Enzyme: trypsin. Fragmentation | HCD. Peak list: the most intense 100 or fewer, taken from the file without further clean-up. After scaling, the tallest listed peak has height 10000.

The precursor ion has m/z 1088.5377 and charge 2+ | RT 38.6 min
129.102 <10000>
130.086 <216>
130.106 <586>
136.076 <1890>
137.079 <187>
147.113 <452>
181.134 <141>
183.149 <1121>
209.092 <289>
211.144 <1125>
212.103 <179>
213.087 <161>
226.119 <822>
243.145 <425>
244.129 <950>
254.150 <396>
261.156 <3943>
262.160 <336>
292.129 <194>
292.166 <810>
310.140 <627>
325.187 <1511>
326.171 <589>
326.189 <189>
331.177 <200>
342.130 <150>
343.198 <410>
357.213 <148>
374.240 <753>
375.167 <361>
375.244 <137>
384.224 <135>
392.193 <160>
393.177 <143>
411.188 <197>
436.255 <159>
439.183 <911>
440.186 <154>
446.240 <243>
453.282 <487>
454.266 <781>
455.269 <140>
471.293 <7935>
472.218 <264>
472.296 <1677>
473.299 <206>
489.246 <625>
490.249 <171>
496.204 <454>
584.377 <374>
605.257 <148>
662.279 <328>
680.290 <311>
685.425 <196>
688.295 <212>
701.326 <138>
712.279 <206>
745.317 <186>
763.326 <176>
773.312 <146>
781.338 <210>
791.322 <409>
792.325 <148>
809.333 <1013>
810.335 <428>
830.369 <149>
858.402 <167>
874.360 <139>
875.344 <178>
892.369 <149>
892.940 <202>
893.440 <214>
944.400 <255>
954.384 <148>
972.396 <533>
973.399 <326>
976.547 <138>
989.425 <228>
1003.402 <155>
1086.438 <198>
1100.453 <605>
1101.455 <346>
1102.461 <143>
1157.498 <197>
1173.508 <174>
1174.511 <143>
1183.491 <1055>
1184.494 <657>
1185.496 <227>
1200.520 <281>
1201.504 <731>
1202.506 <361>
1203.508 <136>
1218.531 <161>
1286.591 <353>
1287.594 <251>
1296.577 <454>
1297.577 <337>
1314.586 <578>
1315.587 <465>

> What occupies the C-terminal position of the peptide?
Residue: lysine (K).

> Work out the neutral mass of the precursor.
Using (m/z − 1.00728) × 2, the mass is 2175.061 Da.

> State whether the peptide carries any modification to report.
Yes, as follows: carbamylation on the N-terminus.

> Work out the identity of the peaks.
[(147.11, "y(1)"), (261.16, "y(2)"), (374.24, "y(3)"), (471.29, "y(4)"), (584.38, "y(5)"), (685.43, "y(6)"), (976.55, "y(8)"), (892.94, "y(16)++"), (392.19, "b(3)"), (489.25, "b(4)"), (701.33, "b(6)"), (830.37, "b(7)"), (1200.52, "b(11)"), (129.10, "y(1)-H2O"), (130.09, "y(1)-NH3"), (243.15, "y(2)-H2O"), (244.13, "y(2)-NH3"), (357.21, "y(3)-NH3"), (453.28, "y(4)-H2O"), (454.27, "y(4)-NH3"), (375.17, "b(3)-NH3"), (472.22, "b(4)-NH3"), (1183.49, "b(11)-NH3"), (310.14, "PPD internal"), (325.19, "PLN internal"), (342.13, "PDE internal"), (343.20, "QTI internal"), (393.18, "YQT internal"), (439.18, "PPDE internal"), (496.20, "PPDEG internal"), (605.26, "PSEYQ internal"), (136.08, "Imm-Y"), (130.11, "y(1)-H2O iso1"), (137.08, "Imm-Y iso1"), (262.16, "y(2) iso1"), (326.19, "PLN internal iso1"), (375.24, "y(3) iso1"), (440.19, "PPDE internal iso1"), (455.27, "y(4)-NH3 iso1"), (472.30, "y(4) iso1"), (473.30, "y(4) iso2"), (490.25, "b(4) iso1"), (893.44, "y(16)++ iso1"), (1184.49, "b(11)-NH3 iso1"), (1185.50, "b(11)-NH3 iso2")]

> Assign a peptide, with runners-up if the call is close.
(carb)-GYKPPDEGPSEYQTIPLNK
How sure: almost certain

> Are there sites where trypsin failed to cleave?
Count: 0.

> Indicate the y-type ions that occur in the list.
y1, y2, y3, y4, y5, y6, y8 and y16.